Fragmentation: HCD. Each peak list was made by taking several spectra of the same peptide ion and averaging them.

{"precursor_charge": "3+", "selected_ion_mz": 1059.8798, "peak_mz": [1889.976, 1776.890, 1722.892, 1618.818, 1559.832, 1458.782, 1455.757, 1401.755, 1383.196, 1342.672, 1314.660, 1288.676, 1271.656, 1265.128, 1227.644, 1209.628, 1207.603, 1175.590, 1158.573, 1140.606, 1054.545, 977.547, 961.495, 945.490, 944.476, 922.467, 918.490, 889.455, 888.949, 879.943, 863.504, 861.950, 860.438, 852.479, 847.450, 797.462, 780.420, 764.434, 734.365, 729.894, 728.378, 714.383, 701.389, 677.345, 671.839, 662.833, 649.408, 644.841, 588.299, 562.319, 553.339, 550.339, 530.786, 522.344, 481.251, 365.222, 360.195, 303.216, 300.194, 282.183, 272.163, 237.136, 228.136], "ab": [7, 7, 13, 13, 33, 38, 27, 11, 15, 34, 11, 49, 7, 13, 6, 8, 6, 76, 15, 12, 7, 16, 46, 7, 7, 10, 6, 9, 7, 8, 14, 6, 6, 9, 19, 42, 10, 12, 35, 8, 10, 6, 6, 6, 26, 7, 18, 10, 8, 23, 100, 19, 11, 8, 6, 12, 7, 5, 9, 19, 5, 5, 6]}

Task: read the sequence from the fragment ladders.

Precursor m/z 1059.8798 at 3+ works out to 3176.618 Da neutral mass.

y-ion series, C-terminus onward, starting at 19.018 (water plus a proton):
y2 303.216: +284.198 = tentatively K + R, order unknown
y4 562.319: +259.103 = tentatively C + R, or M + Q, order unknown
y5 677.345: +115.026 = D
y6 734.365: +57.020 = G
y7 847.450: +113.085 = L/I
y8 961.495: +114.045 = N
y10 1175.590: +214.095 = tentatively D + V, order unknown
y11 1288.676: +113.086 = L/I
y12 1401.755: +113.079 = L/I
y13 1458.782: +57.027 = G
y14 1559.832: +101.050 = T
y15 1722.892: +163.060 = Y
Whole peptide (MH+) minus the last y ion: 1454.73 = residues not identified by this step

b-ion series, N-terminus onward, starting at 1.007 (a proton):
b ion 300.194: +299.187 = residues not identified by this step
b ion 550.339: +250.145 = tentatively H + L/I, order unknown
b ion 649.408: +99.069 = V
b ion 764.434: +115.026 = D
b ion 863.504: +99.070 = V
b ion 977.547: +114.043 = N
b ion 1140.606: +163.059 = Y
b ion 1227.644: +87.038 = S
b ion 1342.672: +115.028 = D
b ion 1455.757: +113.085 = L/I
b ion 1618.818: +163.061 = Y
b ion 1776.890: +158.072 = tentatively A + S, or G + T, order unknown
b ion 1889.976: +113.086 = L/I

That gives (299.187 Da)(250.145 Da)VDVNYSDLYTGLL(214.095 Da)NLGD(259.103 Da)(284.198 Da); these steps do not settle the rest. L stands for leucine or isoleucine, which have the same mass.

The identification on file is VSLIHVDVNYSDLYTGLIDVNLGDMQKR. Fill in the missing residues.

VSL accounts for the 299.187 gap (calc. 299.185).
IH accounts for the 250.145 gap (calc. 250.143).
DV accounts for the 214.095 gap (calc. 214.095).
MQ accounts for the 259.103 gap (calc. 259.099).
KR accounts for the 284.198 gap (calc. 284.196).
Whole peptide: calculated 3176.618 Da, measured 3176.618.

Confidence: 0.99
Annotation:
- internal-NL, 228.136
- internal-HV, 237.136
- internal-TGL, 272.163
- b3-H2O, 282.183
- b3, 300.194
- y2, 303.216
- y8++, 481.251
- a5, 522.344
- y9++, 530.786
- b5, 550.339
- y4, 562.319
- y10++, 588.299
- y11++, 644.841
- b6, 649.408
- b12-H2O++, 662.833
- b12++, 671.839
- y5, 677.345
- y12++, 701.389
- b13++, 728.378
- y13++, 729.894
- y6, 734.365
- b7, 764.434
- y14++, 780.420
- y7, 847.450
- b15++, 860.438
- y15++, 861.950
- b8, 863.504
- b16-H2O++, 879.943
- b16++, 888.949
- b16++ isotope, 889.455
- y16++, 918.490
- y8-NH3, 944.476
- b17++, 945.490
- y8, 961.495
- b9, 977.547
- b10, 1140.606
- y10-NH3, 1158.573
- y10, 1175.590
- y21++, 1207.603
- b11-H2O, 1209.628
- b11, 1227.644
- y22++, 1265.128
- y11-NH3, 1271.656
- y11, 1288.676
- y23++, 1314.660
- b12, 1342.672
- y24++, 1383.196
- y12, 1401.755
- b13, 1455.757
- y13, 1458.782
- y14, 1559.832
- b14, 1618.818
- y15, 1722.892
- b16, 1776.890
- b17, 1889.976